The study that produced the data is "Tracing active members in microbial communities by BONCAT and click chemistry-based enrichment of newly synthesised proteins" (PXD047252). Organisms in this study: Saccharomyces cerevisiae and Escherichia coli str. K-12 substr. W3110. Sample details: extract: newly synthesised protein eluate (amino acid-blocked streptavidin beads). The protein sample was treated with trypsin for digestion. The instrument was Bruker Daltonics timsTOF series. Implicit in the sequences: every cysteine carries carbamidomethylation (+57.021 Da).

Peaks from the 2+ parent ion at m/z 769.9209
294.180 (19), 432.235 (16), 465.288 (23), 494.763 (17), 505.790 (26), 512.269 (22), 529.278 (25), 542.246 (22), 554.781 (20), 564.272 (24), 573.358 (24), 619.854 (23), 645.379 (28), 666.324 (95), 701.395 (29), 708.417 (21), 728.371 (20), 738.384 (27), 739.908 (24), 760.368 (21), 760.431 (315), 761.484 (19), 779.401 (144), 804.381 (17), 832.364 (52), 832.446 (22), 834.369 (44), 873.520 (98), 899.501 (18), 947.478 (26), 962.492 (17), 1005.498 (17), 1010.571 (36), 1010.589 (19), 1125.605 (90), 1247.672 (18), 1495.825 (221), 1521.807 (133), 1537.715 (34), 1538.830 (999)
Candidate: (+43.01)-GTVIDHIPAQIGFK 0.85
Formula: C70H111N19O20 | Theoretical neutral mass: 1537.8253 Da | Cleavages seen: 7 of 13 | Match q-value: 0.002 | Protein's organism: Escherichia coli | Order not shown by the fragments: G1-V3, P8-A9, Q10-G12, F13-K14
Peak identities:
* 294.180 = y2+
* 505.790 = y9++
* 529.278 = b10-H2O++
* 619.854 = y11++
* 666.324 = b6+
* 760.431 = y7+
* 779.401 = b7+
* 873.520 = y8+
* 947.478 = b9+
* 1010.571 = y9+
* 1125.605 = y10+
* 1538.830 = precursor+